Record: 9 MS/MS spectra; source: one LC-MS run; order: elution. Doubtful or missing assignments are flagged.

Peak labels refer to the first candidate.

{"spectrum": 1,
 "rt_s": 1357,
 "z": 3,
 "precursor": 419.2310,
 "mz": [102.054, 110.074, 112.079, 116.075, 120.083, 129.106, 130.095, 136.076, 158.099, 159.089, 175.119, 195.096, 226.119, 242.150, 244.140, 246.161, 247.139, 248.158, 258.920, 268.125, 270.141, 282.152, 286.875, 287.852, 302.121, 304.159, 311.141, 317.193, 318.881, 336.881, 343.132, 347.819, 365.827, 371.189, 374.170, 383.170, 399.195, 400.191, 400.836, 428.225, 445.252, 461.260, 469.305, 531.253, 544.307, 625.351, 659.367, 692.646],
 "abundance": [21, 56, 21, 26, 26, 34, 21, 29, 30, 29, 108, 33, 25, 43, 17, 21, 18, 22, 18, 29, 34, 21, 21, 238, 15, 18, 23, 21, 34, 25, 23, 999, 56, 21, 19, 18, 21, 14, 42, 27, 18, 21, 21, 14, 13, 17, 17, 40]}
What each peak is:
102.054  Imm-E
175.119  y1
242.150  b2
317.193  y3
371.189  b3
428.225  y4-NH3
445.252  y4
Candidate peptides:
* IQEAQAAVQAAR (good)
Molecular formula: C52H90N18O18 | Theoretical neutral mass: 1254.6680 Da | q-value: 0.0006 | Protein: Primosomal protein (Cgl0681, Q8NSJ0) | Species: Corynebacterium glutamicum | Order not fixed by the main ion series: I1-Q2, A4-V8

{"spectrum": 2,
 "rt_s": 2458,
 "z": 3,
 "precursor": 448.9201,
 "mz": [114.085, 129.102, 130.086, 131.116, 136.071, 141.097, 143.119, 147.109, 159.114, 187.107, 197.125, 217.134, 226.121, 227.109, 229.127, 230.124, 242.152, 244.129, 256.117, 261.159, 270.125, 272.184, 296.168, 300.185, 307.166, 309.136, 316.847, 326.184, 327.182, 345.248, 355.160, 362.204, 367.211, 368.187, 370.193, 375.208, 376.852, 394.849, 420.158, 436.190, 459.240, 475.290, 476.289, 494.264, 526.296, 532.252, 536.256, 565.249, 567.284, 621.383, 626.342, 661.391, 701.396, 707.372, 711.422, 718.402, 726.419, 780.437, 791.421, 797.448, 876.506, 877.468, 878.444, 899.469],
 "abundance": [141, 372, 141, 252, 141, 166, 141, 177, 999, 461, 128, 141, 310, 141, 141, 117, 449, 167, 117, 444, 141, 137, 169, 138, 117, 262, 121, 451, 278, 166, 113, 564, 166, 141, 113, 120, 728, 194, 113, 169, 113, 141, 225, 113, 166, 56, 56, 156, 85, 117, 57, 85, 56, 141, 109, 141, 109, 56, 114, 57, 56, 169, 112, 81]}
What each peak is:
129.102  y1-H2O
130.086  y1-NH3
159.114  a2
187.107  b2
244.129  y2-NH3
261.159  y2
362.204  y3
475.290  y4
661.391  y6
701.396  y7-NH3
718.402  y7
Candidate peptides:
* SVLQAQGSVLTNK (firm)
Molecular formula: C57H101N17O20 | Theoretical neutral mass: 1343.7409 Da | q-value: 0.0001 | Protein: Serine hydroxymethyltransferase (glyA, Q93PM7) | Species: Corynebacterium glutamicum | Order not fixed by the main ion series: S1-V2, L3-Q6, S8-V9, N12-K13

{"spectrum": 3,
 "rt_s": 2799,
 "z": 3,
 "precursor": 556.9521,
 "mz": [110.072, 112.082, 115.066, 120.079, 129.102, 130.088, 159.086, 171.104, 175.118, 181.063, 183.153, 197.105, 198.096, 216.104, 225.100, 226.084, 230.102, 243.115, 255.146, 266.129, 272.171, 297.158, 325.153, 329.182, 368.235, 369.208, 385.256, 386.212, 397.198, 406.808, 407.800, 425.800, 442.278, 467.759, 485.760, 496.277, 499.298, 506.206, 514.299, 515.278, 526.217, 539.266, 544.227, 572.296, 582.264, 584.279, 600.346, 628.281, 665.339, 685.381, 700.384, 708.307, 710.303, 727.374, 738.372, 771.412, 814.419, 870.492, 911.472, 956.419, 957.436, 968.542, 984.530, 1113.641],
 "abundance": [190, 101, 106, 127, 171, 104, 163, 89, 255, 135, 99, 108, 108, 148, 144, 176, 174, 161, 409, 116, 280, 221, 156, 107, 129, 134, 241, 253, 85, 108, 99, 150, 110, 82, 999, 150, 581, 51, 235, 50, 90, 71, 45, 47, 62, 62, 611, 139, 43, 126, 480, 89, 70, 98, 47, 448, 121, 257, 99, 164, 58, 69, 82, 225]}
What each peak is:
110.072  Imm-H
120.079  Imm-F
175.118  y1
255.146  y2-NH3
272.171  y2
329.182  ITGG internal
385.256  y3
442.278  y4
499.298  y5
600.346  y6
628.281  b6
956.419  b10
Candidate peptides:
* TFHQGGVGGDITGGLPR (firm)
Molecular formula: C72H113N23O23 | Theoretical neutral mass: 1667.8380 Da | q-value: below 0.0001 | Protein: DNA-directed RNA polymerase subunit beta' (rpoC, Q8NT25) | Species: Corynebacterium glutamicum | Order not fixed by the main ion series: T1-G6, V7-D10

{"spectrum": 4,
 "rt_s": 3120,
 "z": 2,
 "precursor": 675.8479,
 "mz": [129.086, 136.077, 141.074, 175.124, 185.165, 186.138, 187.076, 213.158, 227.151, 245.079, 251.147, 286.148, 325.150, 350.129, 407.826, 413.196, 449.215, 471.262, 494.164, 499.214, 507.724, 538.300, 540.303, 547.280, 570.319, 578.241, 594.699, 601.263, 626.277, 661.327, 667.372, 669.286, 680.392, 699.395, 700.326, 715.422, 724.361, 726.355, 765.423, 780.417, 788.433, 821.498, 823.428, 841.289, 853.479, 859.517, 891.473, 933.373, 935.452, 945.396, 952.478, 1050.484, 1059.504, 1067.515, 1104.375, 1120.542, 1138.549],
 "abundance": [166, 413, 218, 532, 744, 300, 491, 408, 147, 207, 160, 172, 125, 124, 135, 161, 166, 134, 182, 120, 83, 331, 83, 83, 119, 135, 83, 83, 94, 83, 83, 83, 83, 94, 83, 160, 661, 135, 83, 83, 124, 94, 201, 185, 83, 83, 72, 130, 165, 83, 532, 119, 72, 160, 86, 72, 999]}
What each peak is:
136.077  Imm-Y
185.165  a2
213.158  b2
245.079  DE internal
538.300  y4
724.361  y6
823.428  y7
935.452  y8-NH3
952.478  y8
1050.484  y9-NH3
1067.515  y9
1120.542  y10-H2O
1138.549  y10
Candidate peptides:
* VIADEVGEYVTR (firm)
Molecular formula: C59H95N15O21 | Theoretical neutral mass: 1349.6827 Da | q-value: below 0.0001 | Protein: assimilatory sulfite reductase (ferredoxin) (Cgl2817, Q8NLW9) | Species: Corynebacterium glutamicum | Order not fixed by the main ion series: V1-I2, G7-E8, Y9-R12

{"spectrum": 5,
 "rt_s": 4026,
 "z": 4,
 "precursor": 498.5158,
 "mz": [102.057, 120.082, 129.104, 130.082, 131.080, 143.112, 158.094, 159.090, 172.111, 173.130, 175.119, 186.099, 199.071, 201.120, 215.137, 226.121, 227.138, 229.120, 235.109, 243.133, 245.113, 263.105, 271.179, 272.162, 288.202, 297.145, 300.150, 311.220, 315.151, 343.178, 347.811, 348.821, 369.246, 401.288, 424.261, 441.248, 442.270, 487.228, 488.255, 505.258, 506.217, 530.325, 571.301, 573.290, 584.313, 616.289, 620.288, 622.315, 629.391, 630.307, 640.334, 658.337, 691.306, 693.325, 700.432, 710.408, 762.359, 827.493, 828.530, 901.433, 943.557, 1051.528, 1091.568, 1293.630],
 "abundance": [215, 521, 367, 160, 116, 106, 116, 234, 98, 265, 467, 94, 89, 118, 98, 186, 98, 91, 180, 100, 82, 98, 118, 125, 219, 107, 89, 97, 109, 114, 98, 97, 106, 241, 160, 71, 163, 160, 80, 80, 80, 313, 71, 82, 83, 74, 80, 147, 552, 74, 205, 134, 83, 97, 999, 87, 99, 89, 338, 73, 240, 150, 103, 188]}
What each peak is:
120.082  Imm-F
158.094  y1-NH3
175.119  y1
215.137  LE-CO internal
243.133  LE internal
271.179  y2-NH3
288.202  y2
401.288  y3
424.261  b4-H2O
442.270  b4
530.325  y4
571.301  b5
629.391  y5
640.334  b6-H2O
658.337  b6
700.432  y6
828.530  y7
901.433  b9
943.557  y8
Candidate peptides:
* KALEESAGDFDKAVEILR (firm)
Molecular formula: C87H143N23O30 | Theoretical neutral mass: 1990.0371 Da | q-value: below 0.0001 | Protein: Elongation factor Ts (tsf, Q8NP02) | Species: Corynebacterium glutamicum | Order not fixed by the main ion series: K1-E4, A7-D9

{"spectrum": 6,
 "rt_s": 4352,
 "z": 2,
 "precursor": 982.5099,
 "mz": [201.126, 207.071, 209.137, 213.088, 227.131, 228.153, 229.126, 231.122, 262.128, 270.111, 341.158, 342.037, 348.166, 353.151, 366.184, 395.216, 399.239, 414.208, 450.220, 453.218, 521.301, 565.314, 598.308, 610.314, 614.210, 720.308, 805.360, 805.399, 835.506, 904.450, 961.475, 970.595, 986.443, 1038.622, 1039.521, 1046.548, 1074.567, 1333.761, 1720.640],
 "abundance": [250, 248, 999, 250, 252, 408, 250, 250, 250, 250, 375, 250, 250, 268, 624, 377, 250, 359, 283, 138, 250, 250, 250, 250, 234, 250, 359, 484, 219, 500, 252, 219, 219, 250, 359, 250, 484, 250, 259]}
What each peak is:
209.137  a2
348.166  b3-H2O
366.184  b3
805.399  b7
904.450  b8
1074.567  b10
Candidate peptides:
* HVEVPDQVVAVGEEVMVK (tentative)

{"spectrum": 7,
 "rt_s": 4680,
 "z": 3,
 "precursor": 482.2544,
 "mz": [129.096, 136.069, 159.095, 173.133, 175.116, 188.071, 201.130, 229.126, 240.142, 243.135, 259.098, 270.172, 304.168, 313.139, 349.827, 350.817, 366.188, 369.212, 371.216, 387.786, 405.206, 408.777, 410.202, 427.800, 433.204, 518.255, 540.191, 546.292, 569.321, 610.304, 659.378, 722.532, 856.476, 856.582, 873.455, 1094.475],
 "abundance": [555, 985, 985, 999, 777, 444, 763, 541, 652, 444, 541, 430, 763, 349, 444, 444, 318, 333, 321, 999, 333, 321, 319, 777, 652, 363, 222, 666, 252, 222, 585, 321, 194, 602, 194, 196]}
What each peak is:
175.116  y1
371.216  y6-NH3²⁺
433.204  y3
546.292  y4
659.378  y5
873.455  y7
Candidate peptides:
* SIEELDVLLEER (good)
Molecular formula: C62H105N15O24 | Theoretical neutral mass: 1443.7457 Da | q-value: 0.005 | Protein: RNA polymerase-binding protein RbpA (rbpA, Q8NQF8) | Species: Corynebacterium glutamicum | Order not fixed by the main ion series: S1-L5, D6-V7

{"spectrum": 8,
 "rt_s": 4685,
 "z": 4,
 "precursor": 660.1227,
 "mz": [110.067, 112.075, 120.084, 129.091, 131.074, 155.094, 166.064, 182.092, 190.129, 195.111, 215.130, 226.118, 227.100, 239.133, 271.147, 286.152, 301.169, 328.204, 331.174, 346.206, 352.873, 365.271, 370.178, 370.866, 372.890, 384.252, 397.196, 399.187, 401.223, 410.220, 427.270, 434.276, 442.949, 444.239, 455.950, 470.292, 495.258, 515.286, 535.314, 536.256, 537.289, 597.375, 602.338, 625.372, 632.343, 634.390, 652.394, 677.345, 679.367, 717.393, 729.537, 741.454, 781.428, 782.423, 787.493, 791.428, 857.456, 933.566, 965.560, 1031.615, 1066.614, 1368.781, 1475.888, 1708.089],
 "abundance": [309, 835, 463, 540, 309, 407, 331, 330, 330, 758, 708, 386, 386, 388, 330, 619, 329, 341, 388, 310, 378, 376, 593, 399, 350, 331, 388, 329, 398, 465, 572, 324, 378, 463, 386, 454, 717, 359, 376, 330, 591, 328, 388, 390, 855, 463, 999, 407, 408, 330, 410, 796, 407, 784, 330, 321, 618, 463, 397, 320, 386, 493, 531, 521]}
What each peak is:
328.204  y8³⁺
427.270  y3-NH3
444.239  b4
625.372  y11-H2O²⁺
634.390  y11²⁺
652.394  y5-NH3
677.345  b13-NH3²⁺
741.454  y13²⁺
781.428  b8-H2O
782.423  b8-NH3
965.560  y8-NH3
1066.614  y9-NH3
1368.781  y12
Candidate peptides:
* DSKLINGAIEDLTAITGQKPQLRR (tentative)

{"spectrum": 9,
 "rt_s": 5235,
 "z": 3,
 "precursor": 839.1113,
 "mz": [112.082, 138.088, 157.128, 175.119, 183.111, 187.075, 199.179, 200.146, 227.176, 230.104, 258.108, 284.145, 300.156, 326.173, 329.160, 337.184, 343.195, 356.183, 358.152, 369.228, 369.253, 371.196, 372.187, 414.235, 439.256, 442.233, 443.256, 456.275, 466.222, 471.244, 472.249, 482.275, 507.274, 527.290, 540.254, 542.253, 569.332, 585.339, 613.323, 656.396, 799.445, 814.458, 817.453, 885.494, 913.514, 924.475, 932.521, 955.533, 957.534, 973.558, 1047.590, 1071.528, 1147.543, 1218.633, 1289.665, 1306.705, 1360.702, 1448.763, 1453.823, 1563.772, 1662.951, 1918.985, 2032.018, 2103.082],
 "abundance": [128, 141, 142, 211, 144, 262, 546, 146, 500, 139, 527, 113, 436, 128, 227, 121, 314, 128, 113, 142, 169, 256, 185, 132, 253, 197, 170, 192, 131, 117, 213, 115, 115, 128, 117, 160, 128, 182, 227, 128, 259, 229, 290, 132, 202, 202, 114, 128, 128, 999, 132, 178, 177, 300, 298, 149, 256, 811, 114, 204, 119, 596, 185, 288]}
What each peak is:
175.119  y1
199.179  a2
227.176  b2
258.108  ADA internal
300.156  LAD internal
343.195  SAAI internal
371.196  LADA internal
443.256  y9-NH3²⁺
585.339  y5-NH3
656.396  y6-NH3
814.458  y8-NH3
885.494  y9-NH3
924.475  y19²⁺
955.533  y10-H2O
973.558  y10
1218.633  y12-NH3
1289.665  y13-NH3
1306.705  y13
1360.702  y14-NH3
1448.763  y15
1563.772  y16
1918.985  y20
2032.018  y21
2103.082  y22
Candidate peptides:
* LLADALAGNIDAAAFDAASAAIASRR (good)
Molecular formula: C108H179N33O36 | Theoretical neutral mass: 2514.3190 Da | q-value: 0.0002 | Protein: 5-methyltetrahydropteroyltriglutamate--homocysteine methyltransferase (metE, Q8NRB3) | Species: Corynebacterium glutamicum | Order not fixed by the main ion series: A3-D4, G8-I10, A14-D16, A17-R25

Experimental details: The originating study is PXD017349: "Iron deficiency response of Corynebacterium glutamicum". The sample material stems from Corynebacterium glutamicum ATCC 13032. Experimental condition: strain: ATCC 13032; genotype: wild type; material: cells; medium: glucose minimal medium; time: late exponential phase; treatment: regular iron; dose: 36 µM iron. Digest: trypsin. Mass spectrometer: TripleTOF 6600.